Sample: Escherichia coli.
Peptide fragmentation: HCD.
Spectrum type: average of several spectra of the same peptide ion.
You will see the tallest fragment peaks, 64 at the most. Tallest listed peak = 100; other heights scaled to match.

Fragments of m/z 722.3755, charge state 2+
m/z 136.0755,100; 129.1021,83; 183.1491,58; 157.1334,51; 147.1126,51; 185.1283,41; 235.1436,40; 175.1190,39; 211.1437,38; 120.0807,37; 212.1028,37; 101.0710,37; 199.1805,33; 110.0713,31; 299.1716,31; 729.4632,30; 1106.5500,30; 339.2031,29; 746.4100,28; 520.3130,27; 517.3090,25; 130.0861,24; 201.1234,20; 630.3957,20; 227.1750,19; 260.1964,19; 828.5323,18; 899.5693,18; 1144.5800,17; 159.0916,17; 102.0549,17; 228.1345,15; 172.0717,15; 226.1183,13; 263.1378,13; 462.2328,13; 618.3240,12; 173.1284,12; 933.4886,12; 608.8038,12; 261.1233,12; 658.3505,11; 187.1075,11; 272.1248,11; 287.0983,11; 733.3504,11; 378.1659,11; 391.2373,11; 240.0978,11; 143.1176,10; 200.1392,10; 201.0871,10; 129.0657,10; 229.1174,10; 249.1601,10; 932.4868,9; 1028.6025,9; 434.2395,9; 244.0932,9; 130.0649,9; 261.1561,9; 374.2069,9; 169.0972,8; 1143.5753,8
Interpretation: NGDEEAVVLGAITR
How sure: high
Matched intensity: 14%
Protein's organism: Escherichia coli
Residues the ladder does not order: N1-G2, G10-T13
Interpreted peaks:
ion	m/z
y1	175.1190
y5	517.3090
y6	630.3957
y7	729.4632
y8	828.5323
y9	899.5693
y10	1028.6025
b2	172.0717
b3	287.0983
immonium E	102.0549